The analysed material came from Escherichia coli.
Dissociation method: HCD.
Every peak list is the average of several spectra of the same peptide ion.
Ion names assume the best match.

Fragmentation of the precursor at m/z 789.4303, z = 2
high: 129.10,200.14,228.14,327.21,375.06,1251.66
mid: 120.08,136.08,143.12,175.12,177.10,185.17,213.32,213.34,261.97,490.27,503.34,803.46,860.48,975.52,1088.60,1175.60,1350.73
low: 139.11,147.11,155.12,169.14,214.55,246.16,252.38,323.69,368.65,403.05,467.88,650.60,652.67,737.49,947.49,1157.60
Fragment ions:
y1 175.12
y4 503.34
y7 860.48
y8 975.52
y9 1088.60
y10 1251.66
y11 1350.73
b2 228.14
b3 327.21
b4 490.27
a2 200.14
immonium Y 136.08
Peptide candidates:
1. (cam)-GIVYIDEIDKISR - 99%
Intensity explained: 55%
Bond coverage: 7 of 12
Species: Escherichia coli
Order taken from the database: G1-I2, E7-D9, K10-S12